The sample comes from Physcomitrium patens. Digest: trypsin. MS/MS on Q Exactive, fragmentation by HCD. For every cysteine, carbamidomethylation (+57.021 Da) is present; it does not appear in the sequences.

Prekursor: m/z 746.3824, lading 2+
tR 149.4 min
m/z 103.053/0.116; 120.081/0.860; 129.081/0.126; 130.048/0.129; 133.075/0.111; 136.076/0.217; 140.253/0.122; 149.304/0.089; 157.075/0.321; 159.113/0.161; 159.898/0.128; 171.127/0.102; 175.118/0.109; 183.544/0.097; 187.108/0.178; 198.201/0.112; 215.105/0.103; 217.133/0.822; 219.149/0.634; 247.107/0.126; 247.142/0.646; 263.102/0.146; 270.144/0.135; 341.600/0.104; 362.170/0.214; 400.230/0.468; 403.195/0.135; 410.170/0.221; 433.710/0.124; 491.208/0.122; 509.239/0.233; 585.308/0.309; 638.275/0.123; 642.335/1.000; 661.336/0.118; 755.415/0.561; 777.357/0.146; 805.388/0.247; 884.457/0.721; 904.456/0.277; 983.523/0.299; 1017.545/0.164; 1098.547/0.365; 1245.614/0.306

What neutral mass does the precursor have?
Neutral mass = 2 × (m/z − 1.00728) = 1490.750 Da.

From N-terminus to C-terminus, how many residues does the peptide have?
Residues: 14.

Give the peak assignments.
y1 = 175.118, y4 = 400.230, y6 = 585.308, y7 = 642.335, y8 = 755.415, y9 = 884.457, y10 = 983.523, y11 = 1098.547, y12 = 1245.614, b2 = 247.142, b4 = 509.239, a2 = 219.149, internal FD = 263.102, internal FDV = 362.170, internal FFD = 410.170, internal FDVE = 491.208, Imm-F = 120.081

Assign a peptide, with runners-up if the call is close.
#1 VFFDVEIGGQPAGR | very high

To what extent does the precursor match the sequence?
With a calculated m/z of 746.3832, the error comes to -1.0 ppm.

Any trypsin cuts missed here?
There are none.